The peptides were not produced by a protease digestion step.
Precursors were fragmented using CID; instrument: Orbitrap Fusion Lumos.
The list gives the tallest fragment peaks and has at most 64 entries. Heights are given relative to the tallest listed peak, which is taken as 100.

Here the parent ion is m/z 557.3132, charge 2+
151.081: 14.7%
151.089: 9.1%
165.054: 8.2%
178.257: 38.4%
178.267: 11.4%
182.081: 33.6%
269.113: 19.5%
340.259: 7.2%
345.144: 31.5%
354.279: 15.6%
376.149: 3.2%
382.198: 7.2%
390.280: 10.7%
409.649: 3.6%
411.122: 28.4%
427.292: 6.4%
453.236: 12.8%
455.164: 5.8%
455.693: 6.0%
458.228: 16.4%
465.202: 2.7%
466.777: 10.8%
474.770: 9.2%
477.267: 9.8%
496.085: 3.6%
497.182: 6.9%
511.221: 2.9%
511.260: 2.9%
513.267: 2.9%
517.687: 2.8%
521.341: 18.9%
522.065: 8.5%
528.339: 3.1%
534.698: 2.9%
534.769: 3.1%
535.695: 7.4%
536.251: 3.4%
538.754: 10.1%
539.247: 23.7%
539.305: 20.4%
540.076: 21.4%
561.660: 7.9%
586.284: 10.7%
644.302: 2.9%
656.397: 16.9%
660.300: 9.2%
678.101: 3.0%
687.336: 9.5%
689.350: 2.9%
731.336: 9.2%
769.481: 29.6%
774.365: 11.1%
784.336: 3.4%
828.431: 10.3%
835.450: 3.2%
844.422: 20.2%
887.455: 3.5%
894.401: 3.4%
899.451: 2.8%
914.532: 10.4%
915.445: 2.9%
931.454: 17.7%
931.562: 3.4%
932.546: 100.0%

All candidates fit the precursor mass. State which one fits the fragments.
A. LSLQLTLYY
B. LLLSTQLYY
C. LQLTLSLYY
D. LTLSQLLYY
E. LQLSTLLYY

B: LLLSTQLYY.

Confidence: 99%
Fragment assignments:
- 182.081: y1
- 345.144: y2
- 458.228: y3
- 586.284: y4
- 687.336: y5
- 774.365: y6
- 887.455: y7
- 340.259: b3
- 427.292: b4
- 528.339: b5
- 656.397: b6
- 769.481: b7
- 932.546: b8
- 914.532: b8-18